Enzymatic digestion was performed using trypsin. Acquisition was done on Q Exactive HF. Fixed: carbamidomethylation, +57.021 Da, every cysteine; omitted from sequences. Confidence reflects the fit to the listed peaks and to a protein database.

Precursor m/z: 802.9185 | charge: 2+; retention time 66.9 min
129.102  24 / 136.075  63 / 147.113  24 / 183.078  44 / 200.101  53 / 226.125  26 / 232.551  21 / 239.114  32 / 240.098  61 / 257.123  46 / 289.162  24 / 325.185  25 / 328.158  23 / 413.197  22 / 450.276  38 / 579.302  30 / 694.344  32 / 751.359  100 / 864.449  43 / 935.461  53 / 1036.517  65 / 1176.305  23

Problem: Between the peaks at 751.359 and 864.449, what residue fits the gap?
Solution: The interval measures 113.090 and matches leucine or isoleucine (L/I), residue mass 113.084.

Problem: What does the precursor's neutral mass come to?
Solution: That works out to 1603.822 Da: (m/z − 1.00728) × 2.

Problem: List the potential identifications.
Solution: AQQQLTAIGDEFGVK
Chance of being right: 0.99
Also possible: nothing close

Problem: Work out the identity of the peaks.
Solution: 129.102 is y1-H2O, 147.113 is y1, 183.078 is b2-NH3, 200.101 is b2, 257.123 is internal QQ, 328.158 is b3, 450.276 is y4, 579.302 is y5, 694.344 is y6, 751.359 is y7, 864.449 is y8, 1036.517 is y10

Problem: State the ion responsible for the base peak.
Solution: m/z 751.359 represents y7, namely the last 7 residues (GDEFGVK), charge 1+.

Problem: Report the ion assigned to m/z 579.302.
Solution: The ion observed at m/z 579.302 is y5. It represents the last 5 residues (EFGVK), charge 1+.

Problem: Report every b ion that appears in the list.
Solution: b2 and b3.

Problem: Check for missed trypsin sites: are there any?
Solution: None present.